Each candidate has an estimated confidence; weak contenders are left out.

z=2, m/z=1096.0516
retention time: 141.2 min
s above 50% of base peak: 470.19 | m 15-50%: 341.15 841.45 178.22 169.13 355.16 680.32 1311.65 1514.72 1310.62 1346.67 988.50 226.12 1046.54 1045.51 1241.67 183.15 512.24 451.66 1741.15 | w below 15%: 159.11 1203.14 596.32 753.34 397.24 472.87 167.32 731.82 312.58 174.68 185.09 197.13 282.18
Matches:
  DPQEPIMKEEIFGPVLSVY (confidence 80%)
Neutral mass: 2190.089 Da
Annotated peaks:
* 185.09 = a2
* 341.15 = b3
* 355.16 = int(PQE)
* 397.24 = int(PVLS)
* 470.19 = b4
* 680.32 = b6
* 1310.62 = b11
* 1514.72 = b13

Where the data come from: Biological source: Homo sapiens. Sample details: material: retinal pigment epithelium, organelle-enriched fraction; clinical group: no AMD (Minnesota Grading System stage 1). Digested with trypsin. For these measurements the instrument was Orbitrap Fusion Lumos.